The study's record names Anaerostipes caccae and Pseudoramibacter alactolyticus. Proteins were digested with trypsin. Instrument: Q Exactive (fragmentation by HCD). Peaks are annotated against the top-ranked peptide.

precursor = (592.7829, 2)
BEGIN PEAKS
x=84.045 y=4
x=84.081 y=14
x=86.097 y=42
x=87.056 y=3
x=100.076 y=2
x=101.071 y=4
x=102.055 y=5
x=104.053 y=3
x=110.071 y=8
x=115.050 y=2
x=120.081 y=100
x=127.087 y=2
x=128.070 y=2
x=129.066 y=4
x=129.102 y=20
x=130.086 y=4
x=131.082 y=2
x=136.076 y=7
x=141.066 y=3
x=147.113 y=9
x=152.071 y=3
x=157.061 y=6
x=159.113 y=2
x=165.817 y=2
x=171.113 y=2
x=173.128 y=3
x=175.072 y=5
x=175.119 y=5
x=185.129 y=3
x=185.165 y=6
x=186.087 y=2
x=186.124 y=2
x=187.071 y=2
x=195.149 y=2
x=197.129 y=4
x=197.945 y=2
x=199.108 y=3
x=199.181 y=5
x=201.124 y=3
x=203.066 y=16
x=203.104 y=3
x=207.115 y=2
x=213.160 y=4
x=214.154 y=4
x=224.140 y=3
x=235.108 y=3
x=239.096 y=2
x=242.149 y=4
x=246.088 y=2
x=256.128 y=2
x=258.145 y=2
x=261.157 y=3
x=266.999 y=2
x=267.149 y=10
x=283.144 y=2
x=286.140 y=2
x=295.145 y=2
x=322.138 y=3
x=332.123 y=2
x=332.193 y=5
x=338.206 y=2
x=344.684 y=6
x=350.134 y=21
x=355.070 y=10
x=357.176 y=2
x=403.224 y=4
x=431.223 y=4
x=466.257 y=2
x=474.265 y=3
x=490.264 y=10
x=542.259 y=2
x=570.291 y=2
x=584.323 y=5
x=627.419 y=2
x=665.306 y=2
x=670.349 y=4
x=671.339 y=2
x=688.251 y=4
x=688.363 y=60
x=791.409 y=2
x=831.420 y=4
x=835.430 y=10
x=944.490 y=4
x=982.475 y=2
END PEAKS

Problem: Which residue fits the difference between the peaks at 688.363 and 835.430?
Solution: Taking the difference yields 147.067, in agreement with phenylalanine (F), residue mass 147.068.

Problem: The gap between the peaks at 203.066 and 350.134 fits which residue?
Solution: The observed gap, 147.068, agrees with the residue mass of phenylalanine (F), 147.068.

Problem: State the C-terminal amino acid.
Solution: Lysine, i.e. K.

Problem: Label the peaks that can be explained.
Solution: 147.113 is y_1 +K | 332.193 is y_3 +GQ | 490.264 is y_5 +SA | 688.363 is y_7 +PT | 344.684 is y_7++ | 835.430 is y_8 +F | 203.066 is b_2 +SD | 350.134 is b_3 +F | 129.102 is y_1-H2O | 130.086 is y_1-NH3 | 258.145 is y_2-NH3 | 670.349 is y_7-H2O | 671.339 is y_7-NH3 | 332.123 is b_3-H2O | 175.072 is a_2 | 322.138 is a_3 | 129.066 is int(AG) | 171.113 is int(PT-CO) | 186.087 is int(GQ) | 199.108 is int(PT) | 267.149 is int(FF-CO) | 286.140 is int(PTS) | 295.145 is int(FF) | 357.176 is int(PTSA) | 542.259 is int(PTSAGQ) | 84.045 is imm(Q-NH3) | 84.081 is imm(K-NH3) | 101.071 is imm(Q) | 120.081 is imm(F)

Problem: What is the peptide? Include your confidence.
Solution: SDFFPTSAGQK 99%

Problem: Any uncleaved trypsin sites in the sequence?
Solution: No, none.